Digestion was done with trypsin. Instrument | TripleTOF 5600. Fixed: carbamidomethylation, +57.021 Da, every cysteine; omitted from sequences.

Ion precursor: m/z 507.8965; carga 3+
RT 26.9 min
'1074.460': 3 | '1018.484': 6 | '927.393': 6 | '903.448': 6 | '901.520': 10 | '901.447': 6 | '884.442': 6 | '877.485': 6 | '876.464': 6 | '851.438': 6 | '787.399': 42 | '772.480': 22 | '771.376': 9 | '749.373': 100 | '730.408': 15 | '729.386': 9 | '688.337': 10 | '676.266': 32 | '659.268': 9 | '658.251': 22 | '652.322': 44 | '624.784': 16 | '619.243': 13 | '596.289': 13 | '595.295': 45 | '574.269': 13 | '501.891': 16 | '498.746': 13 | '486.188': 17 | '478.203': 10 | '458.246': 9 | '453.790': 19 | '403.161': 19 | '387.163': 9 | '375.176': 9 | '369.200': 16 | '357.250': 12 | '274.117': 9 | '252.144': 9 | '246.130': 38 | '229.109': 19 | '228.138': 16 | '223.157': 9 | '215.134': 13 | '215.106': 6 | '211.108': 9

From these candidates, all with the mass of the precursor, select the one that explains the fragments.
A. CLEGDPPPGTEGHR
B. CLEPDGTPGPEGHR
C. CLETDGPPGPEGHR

Answer: C
The counts of b and y ions that match are 4 for A, 8 for B and 12 for C.

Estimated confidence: very high, 99%
Fragment annotation: 246.130 [a(2)+], 274.117 [b(2)+], 369.200 [y(3)+], 375.176 [a(3)+], 403.161 [b(3)+], 501.891 [precursor-H2O+++], 595.295 [y(5)+], 619.243 [b(5)+], 624.784 [y(12)++], 652.322 [y(6)+], 658.251 [b(6)-H2O+], 676.266 [b(6)+], 749.373 [y(7)+], 903.448 [y(9)+], 927.393 [b(9)+], 1018.484 [y(10)+]